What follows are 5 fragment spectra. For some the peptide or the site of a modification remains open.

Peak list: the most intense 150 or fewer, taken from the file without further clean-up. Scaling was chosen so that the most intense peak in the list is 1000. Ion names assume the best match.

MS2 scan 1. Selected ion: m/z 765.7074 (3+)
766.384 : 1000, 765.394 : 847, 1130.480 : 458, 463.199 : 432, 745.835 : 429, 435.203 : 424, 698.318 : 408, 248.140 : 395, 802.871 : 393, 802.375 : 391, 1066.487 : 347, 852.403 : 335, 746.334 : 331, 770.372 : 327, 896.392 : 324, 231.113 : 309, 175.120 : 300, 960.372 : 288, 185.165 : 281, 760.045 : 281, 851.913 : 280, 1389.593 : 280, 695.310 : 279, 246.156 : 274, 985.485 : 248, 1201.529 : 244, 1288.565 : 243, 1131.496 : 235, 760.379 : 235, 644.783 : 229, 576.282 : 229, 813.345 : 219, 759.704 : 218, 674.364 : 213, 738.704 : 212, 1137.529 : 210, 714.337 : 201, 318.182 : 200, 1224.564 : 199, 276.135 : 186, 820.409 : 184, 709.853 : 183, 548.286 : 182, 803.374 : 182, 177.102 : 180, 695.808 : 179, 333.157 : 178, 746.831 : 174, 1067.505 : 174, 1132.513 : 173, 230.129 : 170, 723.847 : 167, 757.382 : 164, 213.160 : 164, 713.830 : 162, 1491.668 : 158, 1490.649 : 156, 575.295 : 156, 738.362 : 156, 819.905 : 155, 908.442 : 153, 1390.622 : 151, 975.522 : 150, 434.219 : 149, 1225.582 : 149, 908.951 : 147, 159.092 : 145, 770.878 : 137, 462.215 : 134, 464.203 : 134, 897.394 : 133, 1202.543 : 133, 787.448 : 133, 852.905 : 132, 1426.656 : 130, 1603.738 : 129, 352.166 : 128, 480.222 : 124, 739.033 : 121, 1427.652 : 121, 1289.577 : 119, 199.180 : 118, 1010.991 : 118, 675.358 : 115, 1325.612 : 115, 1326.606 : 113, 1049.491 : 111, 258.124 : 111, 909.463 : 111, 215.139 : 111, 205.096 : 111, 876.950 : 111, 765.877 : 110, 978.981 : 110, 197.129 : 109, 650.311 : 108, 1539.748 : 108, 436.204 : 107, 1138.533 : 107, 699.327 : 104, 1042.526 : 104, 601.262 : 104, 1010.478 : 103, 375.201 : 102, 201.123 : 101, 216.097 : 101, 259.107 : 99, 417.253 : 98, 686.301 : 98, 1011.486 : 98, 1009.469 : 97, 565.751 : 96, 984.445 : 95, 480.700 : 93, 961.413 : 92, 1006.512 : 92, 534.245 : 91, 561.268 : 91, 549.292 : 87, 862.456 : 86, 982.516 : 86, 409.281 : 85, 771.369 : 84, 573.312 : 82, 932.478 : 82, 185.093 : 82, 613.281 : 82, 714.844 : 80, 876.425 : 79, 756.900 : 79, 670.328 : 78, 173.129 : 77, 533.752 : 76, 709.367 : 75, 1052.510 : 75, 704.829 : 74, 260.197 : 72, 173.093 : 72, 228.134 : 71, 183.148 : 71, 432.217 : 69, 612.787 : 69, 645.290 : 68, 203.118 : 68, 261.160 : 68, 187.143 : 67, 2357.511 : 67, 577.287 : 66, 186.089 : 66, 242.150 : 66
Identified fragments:
| m/z | ion |
|---|---|
| 1130.480 | y9 |
| 463.199 | b4-17 |
| 745.835 | y13^2 |
| 698.318 | y5 |
| 248.140 | a2 |
| 802.871 | y14^2 13C |
| 802.375 | y14^2 |
| 1066.487 | y9-64 |
| 746.334 | y13^2 13C |
| 770.372 | y14-64^2 |
| 896.392 | y7-64 |
| 175.120 | y1 |
| 960.372 | y7 |
| 185.165 | internal IV-28 |
| 760.045 | prec-18^3 13C |
| 851.913 | y15^2 |
| 1389.593 | y12 |
| 695.310 | y12^2 |
| 246.156 | y2 |
| 1201.529 | y10 |
| 1288.565 | y11 |
| 760.379 | prec-18^3 13C2 |
| 644.783 | y11^2 |
| 576.282 | b5-17 |
| 813.345 | y6 |
| 759.704 | prec-18^3 |
| 674.364 | b6-18 |
| 1137.529 | y10-64 |
| 714.337 | y13-64^2 13C |
| 318.182 | internal GFI |
| 1224.564 | y11-64 |
| 276.135 | b2 |
| 820.409 | y15-64^2 13C |
| 803.374 | y14^2 13C2 |
| 177.102 | internal FG-28 |
| 695.808 | y12^2 13C |
| 333.157 | b3 |
| 746.831 | y13^2 13C2 |
| 213.160 | internal IV |
| 713.830 | y13-64^2 |
| 1490.649 | y13 |
| 575.295 | b5-18 |
| 819.905 | y15-64^2 |
| 908.442 | y16^2 |
| 908.951 | y16^2 13C |
| 770.878 | y14-64^2 13C |
| 462.215 | b4-18 |
| 464.203 | b4-17 13C |
| 897.394 | y7-64 13C |
| 1202.543 | y10 13C |
| 787.448 | b7-18 |
| 1426.656 | y13-64 |
| 1603.738 | y14 |
| 352.166 | internal FGF |
| 480.222 | b4 |
| 1427.652 | y13-64 13C |
| 1289.577 | y11 13C |
| 675.358 | b6-17 |
| 1325.612 | y12-64 |
| 1326.606 | y12-64 13C |
| 258.124 | b2-18 |
| 215.139 | internal LT |
| 205.096 | internal FG |
| 197.129 | internal LT-18 |
| 1539.748 | y14-64 |
| 1138.533 | y10-64 13C |
| 699.327 | y5 13C |
| 601.262 | y10^2 |
| 1010.478 | y18^2 |
| 375.201 | y3 |
| 216.097 | internal SAG |
| 259.107 | b2-17 |
| 417.253 | internal GFIV |
| 686.301 | y12-18^2 |
| 1009.469 | y8-64 |
| 565.751 | y9^2 |
| 480.700 | y7^2 |
| 561.268 | y4 |
| 714.844 | y13-64^2 13C2 |
| 533.752 | y9-64^2 |
| 1052.510 | b19-17^2 |
| 612.787 | y11-64^2 |
| 645.290 | y11^2 13C |
| 261.160 | internal FI |
| 187.143 | internal LT-28 |
| 577.287 | b5-17 13C |
| 242.150 | internal AGI |
Possible peptides: {"QFGFIVLTTSAGIM[+15.9949]DHE[+57.0215]EAR": 0.60, "QFGFIVLTTSAGIM[+15.9949]DH[+57.0215]EEAR": 0.10, "QFGFIVLTTSAGIM[+15.9949]DHEE[+57.0215]AR": 0.05}
The doubt is over which residue is modified.

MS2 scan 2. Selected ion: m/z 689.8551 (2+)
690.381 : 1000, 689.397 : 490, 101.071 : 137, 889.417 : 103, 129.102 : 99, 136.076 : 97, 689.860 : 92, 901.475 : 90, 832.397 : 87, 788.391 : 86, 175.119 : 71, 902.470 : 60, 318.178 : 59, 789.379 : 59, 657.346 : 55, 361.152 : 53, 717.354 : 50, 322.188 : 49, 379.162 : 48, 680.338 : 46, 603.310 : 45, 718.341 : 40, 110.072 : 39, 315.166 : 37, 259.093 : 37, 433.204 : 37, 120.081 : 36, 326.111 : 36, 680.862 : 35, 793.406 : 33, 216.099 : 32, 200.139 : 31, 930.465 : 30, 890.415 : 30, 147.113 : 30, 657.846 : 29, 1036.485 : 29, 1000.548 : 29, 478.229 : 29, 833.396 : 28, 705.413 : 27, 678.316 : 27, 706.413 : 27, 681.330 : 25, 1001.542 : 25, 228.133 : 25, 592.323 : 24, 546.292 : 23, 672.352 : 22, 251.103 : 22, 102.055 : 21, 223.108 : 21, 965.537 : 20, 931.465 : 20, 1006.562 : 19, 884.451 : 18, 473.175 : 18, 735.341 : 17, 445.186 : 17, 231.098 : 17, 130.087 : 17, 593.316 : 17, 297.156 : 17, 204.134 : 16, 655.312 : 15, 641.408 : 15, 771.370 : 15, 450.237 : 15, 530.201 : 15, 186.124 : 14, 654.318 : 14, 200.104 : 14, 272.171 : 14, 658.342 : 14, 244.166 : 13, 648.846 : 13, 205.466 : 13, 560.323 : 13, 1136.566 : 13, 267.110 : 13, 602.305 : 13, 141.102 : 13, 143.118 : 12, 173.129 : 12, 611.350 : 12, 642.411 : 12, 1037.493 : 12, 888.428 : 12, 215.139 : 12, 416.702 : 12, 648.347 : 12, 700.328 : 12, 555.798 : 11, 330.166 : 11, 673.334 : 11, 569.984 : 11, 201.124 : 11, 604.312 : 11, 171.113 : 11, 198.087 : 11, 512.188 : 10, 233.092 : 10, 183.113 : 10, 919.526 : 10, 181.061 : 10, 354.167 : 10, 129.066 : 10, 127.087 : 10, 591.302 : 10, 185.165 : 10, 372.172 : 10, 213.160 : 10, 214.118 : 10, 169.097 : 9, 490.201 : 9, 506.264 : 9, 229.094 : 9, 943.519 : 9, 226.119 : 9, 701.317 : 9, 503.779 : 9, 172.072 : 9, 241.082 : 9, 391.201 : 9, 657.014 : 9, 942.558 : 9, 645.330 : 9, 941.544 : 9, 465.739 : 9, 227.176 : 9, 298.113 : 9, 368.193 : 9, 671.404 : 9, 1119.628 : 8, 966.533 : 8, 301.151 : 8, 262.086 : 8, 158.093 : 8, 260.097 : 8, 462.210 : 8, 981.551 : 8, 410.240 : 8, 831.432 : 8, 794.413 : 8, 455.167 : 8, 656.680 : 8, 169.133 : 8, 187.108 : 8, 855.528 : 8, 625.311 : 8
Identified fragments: no ion series assigned
Possible peptides: none found

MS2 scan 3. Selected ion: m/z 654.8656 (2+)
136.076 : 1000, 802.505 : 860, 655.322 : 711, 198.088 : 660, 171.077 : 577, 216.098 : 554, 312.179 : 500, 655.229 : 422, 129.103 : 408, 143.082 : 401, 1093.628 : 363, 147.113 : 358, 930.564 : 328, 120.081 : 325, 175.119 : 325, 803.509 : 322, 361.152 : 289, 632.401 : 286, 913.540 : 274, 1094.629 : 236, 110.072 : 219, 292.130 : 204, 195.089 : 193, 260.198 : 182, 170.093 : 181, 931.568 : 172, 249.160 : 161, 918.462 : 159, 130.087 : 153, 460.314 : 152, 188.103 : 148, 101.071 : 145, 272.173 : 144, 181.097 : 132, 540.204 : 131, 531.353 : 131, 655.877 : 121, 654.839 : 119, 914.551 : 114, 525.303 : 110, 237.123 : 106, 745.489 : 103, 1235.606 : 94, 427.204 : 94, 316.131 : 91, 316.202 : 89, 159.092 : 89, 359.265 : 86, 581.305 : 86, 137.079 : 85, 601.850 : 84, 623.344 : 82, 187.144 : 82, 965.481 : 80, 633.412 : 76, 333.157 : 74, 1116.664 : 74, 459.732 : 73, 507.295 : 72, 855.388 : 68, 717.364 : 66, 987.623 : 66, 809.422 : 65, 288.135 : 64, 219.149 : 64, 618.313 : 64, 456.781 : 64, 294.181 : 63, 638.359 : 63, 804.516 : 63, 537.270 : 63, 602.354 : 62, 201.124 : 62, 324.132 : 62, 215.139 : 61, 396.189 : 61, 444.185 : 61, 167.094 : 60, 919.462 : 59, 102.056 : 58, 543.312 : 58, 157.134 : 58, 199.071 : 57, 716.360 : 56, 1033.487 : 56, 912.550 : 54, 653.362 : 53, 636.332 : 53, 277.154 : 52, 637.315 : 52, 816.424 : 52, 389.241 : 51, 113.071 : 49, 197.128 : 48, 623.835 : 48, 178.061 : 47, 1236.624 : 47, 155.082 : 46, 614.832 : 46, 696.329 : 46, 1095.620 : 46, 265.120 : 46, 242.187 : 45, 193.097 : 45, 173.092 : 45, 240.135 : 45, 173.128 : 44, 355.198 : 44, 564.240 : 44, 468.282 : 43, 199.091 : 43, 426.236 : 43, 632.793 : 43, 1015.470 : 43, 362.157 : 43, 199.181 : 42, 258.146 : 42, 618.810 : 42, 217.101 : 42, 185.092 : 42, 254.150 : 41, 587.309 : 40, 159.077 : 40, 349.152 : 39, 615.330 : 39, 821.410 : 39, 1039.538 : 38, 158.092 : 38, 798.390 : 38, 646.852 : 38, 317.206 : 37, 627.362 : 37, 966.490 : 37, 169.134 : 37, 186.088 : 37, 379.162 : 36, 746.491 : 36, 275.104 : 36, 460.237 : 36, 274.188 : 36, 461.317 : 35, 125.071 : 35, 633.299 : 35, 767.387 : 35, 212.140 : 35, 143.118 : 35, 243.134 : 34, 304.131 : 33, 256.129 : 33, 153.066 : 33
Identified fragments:
| m/z | ion |
|---|---|
| 136.076 | imm Y |
| 802.505 | y8 |
| 198.088 | b2-18 |
| 216.098 | b2 |
| 129.103 | y1-18 |
| 1093.628 | y10 |
| 147.113 | y1 |
| 930.564 | y9 |
| 803.509 | y8 13C |
| 361.152 | b3-18 |
| 632.401 | y6 |
| 913.540 | y9-17 |
| 1094.629 | y10 13C |
| 292.130 | internal YQ |
| 260.198 | y2 |
| 931.568 | y9 13C |
| 130.087 | y1-17 |
| 460.314 | y4 |
| 188.103 | a2 |
| 101.071 | imm Q |
| 531.353 | y5 |
| 914.551 | y9-17 13C |
| 237.123 | internal TY-28 |
| 745.489 | y7 |
| 359.265 | y3 |
| 137.079 | imm Y 13C |
| 187.144 | internal LT-28 |
| 456.781 | y9-18^2 |
| 804.516 | y8 13C2 |
| 201.124 | internal TV |
| 215.139 | internal LT |
| 912.550 | y9-18 |
| 197.128 | internal LT-18 |
| 155.082 | internal TA-18 |
| 265.120 | internal TY |
| 242.187 | y2-18 |
| 173.092 | internal TA |
| 173.128 | internal TV-28 |
| 564.240 | b5 |
| 199.091 | b2-18 13C |
| 362.157 | b3-18 13C |
| 217.101 | b2 13C |
| 349.152 | internal YQG |
| 158.092 | internal QG-28 |
| 186.088 | internal QG |
| 379.162 | b3 |
| 746.491 | y7 13C |
| 461.317 | y4 13C |
Possible peptides: {"[+57.0215]-GTYQGLTATVLK": 0.70}

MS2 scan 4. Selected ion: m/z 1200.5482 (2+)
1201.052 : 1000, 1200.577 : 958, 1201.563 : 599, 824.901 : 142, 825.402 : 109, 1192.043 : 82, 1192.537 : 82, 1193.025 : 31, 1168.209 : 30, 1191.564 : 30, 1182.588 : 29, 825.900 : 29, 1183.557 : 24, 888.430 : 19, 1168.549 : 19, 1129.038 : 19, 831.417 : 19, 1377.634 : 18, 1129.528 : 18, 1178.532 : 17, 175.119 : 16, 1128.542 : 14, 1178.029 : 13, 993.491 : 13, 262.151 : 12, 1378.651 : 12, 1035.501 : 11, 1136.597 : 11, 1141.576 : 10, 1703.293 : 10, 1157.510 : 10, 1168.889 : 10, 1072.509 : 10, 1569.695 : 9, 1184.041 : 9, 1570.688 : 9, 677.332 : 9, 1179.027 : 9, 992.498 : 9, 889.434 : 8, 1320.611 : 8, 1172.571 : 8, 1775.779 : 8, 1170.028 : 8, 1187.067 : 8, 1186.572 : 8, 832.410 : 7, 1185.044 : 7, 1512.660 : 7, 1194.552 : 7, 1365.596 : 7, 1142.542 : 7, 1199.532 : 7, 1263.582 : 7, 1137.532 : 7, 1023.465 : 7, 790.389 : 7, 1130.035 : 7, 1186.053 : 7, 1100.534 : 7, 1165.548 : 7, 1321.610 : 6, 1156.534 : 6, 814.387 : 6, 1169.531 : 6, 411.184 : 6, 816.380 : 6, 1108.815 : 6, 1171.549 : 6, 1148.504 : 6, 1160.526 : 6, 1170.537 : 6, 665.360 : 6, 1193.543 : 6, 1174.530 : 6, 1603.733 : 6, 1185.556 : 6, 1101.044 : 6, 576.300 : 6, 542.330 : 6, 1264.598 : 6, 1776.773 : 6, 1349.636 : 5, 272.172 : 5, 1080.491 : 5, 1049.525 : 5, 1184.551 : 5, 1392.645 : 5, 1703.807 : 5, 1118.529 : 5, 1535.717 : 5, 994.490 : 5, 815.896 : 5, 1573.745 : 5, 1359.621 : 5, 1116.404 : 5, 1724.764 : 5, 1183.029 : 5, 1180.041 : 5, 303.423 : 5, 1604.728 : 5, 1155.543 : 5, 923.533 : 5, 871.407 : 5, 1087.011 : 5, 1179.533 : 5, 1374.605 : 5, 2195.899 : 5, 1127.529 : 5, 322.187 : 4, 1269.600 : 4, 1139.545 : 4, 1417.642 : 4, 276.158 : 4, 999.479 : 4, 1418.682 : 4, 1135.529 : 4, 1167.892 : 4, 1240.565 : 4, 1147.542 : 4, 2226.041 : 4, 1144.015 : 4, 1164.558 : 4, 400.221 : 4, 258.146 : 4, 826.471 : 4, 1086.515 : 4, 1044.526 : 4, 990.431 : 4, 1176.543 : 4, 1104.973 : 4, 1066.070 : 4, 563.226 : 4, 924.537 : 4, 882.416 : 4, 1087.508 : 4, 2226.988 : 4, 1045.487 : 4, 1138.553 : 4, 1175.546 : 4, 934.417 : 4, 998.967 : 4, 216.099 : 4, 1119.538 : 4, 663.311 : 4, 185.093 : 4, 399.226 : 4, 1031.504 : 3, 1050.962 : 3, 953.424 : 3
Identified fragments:
| m/z | ion |
|---|---|
| 824.901 | y17^2 |
| 825.402 | y17^2 13C |
| 1192.043 | prec-17^2 |
| 1192.537 | prec-17^2 13C |
| 825.900 | y17^2 13C2 |
| 888.430 | y9 |
| 831.417 | y8 |
| 1377.634 | y15 |
| 175.119 | y1 |
| 1035.501 | y10 |
| 1569.695 | b17 |
| 1570.688 | b17 13C |
| 677.332 | y6 |
| 889.434 | y9 13C |
| 1320.611 | y14 |
| 1512.660 | b16 |
| 1365.596 | b15 |
| 1263.582 | y13 |
| 1023.465 | b10 |
| 1321.610 | y14 13C |
| 814.387 | y8-17 |
| 816.380 | y17-17^2 |
| 272.172 | internal SR[+28.0313] |
| 1080.491 | b11 |
| 815.896 | y17-18^2 |
| 1359.621 | y15-18 |
| 871.407 | y9-17 |
| 1087.011 | y22^2 13C |
| 322.187 | y2 |
| 1086.515 | y22^2 |
| 1104.973 | b24-17^2 |
| 563.226 | b6-17 |
| 882.416 | y18^2 |
| 1087.508 | y22^2 13C2 |
Possible peptides: {"GGNFGFGDSR[+28.0313]GGGGNFGPGPGSNFR": 0.90}

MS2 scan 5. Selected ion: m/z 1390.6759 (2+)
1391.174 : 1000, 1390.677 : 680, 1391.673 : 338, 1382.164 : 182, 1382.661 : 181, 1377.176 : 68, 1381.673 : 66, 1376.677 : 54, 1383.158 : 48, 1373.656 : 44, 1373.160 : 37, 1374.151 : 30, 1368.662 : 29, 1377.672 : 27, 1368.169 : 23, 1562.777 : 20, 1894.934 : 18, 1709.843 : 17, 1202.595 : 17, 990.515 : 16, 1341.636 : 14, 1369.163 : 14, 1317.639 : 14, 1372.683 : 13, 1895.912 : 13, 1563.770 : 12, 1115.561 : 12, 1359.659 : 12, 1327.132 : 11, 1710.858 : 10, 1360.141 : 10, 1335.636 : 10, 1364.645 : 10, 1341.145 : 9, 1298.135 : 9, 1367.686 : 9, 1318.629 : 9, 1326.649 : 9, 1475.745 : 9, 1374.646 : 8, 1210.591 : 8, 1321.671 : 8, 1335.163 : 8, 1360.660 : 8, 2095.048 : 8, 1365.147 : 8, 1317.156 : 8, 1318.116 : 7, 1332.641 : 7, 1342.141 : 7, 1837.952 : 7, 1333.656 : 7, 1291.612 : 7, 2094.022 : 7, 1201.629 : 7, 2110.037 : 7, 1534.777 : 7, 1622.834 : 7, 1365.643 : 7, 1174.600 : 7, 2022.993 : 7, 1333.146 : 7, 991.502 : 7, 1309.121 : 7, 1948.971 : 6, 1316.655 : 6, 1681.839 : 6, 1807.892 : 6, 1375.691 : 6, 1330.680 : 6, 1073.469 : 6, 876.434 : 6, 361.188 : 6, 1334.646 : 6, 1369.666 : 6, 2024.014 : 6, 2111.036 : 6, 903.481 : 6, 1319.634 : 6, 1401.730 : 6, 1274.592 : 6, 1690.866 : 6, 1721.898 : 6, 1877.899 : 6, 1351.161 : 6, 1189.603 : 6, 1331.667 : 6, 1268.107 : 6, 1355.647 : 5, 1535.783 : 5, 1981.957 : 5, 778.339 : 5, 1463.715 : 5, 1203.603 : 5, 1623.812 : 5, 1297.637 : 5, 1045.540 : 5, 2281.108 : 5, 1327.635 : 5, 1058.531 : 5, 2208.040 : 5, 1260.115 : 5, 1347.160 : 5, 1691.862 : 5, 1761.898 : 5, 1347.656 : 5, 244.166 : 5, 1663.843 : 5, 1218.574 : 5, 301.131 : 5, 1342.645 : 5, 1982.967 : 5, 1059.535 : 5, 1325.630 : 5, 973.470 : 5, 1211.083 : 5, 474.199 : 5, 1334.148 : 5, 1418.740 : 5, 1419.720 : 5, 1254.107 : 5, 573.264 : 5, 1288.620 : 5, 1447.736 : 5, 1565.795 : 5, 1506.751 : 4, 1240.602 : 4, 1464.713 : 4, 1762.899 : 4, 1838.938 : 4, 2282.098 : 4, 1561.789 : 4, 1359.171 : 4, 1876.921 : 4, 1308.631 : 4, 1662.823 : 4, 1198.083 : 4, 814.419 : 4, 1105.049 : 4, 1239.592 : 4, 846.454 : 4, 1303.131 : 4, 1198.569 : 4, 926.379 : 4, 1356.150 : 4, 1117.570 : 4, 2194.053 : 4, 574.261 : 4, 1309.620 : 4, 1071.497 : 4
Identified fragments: no ion series assigned
Possible peptides: not identified

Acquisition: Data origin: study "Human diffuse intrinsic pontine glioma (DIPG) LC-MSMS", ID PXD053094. Organism of origin: Homo sapiens. The study examines how H3.3K27M oncohistones drive CREB5/ID1 expression to sustain stem-like states in diffuse intrinsic pontine glioma cells, and how CREB5 cooperates with BRG1. Flag-tag immunoprecipitation coupled with mass spectrometry was used to identify interaction partners of a Flag-tagged bait, compared with an empty-vector control. The sample: material: anti-Flag immunoprecipitate from whole-cell lysate; extract: Flag affinity pull-down, SDS-PAGE gel bands. Digestion: trypsin. Fragmentation was carried out by HCD, with Q Exactive HF as the instrument.